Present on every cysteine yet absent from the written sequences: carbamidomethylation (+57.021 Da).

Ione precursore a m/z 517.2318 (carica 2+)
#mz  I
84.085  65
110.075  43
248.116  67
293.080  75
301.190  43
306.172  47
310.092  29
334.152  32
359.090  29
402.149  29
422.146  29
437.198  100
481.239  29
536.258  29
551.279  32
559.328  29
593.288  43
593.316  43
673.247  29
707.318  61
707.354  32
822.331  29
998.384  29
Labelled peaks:
437.198  y3
536.258  y4
593.288  y5
Peptide call: NPDNGVMMR - probable, 90%
PTMs: none | Chemical formula: C40H68N14O14S2 | Precursor mass error: +0.9 ppm | Explained intensity: 18% | Protein match: tRNA hydroxylation protein P (trhP, P56113) | Organism: Helicobacter pylori | Precursor neutral mass: 1032.449 Da

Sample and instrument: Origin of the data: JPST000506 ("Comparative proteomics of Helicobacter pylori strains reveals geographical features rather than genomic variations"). The sample: organism: Helicobacter pylori. The digest was prepared with trypsin.